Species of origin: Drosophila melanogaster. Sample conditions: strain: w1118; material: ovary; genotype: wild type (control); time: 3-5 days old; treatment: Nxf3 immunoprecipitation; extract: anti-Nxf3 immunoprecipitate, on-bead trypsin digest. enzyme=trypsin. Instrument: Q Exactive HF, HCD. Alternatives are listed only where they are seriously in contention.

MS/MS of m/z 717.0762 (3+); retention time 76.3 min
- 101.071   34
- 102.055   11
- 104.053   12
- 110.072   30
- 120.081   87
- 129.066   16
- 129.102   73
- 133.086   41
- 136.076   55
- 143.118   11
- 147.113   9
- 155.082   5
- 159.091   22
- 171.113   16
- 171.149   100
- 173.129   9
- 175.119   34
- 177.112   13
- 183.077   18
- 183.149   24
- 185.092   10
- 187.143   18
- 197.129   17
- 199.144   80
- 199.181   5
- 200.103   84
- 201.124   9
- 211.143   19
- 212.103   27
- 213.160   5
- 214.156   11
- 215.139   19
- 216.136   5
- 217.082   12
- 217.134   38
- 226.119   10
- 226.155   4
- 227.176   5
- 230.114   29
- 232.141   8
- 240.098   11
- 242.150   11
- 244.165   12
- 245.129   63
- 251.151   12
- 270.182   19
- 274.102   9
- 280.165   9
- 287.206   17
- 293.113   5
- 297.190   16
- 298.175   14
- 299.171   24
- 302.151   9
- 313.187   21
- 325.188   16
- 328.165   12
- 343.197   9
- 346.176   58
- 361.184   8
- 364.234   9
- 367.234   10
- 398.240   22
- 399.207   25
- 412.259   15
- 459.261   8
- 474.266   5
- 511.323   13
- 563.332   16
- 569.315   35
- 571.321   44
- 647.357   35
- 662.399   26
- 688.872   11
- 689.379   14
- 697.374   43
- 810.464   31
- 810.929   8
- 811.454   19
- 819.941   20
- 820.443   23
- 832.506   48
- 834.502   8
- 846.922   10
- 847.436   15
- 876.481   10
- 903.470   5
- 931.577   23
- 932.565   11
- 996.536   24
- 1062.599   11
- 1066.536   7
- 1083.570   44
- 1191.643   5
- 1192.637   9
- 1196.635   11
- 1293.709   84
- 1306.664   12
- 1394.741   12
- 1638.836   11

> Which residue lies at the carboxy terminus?
R, arginine.

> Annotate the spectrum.
- imm Q, 101.071
- imm H, 110.072
- imm F, 120.081
- imm W, 159.091
- a2, 171.149
- y1, 175.119
- b2, 199.144
- b3, 270.182
- internal PIS-H2O, 280.165
- internal PIS, 298.175
- internal VAQ, 299.171
- internal AQL, 313.187
- internal PFT-H2O, 328.165
- internal PFT, 346.176
- b4, 398.240
- y3, 399.207
- internal LPFT, 459.261
- b5, 511.323
- y5, 569.315
- y11++, 647.357
- y12-H2O++, 688.872
- y12-H2O++ iso1, 689.379
- y6, 697.374
- y7, 810.464
- y14-H2O++, 810.929
- y14++, 819.941
- y14++ iso1, 820.443
- y15++, 876.481
- y8, 996.536
- y9-NH3, 1066.536
- y9, 1083.570
- y11, 1293.709
- y12, 1394.741

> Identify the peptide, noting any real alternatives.
VVAQLPFTPISWIQGLSHR
Est. probability: 0.90
Alternative assignments: none
Apparently also in the isolation window: GATLLSEGIDEMVGIVYRPK, 3+, precursor 716.72. Ions: b2 129.066, y1 147.113, b3 230.114, y2 244.165, b4 343.197, y4 563.332, y5 662.399, y7 832.506, y8 931.577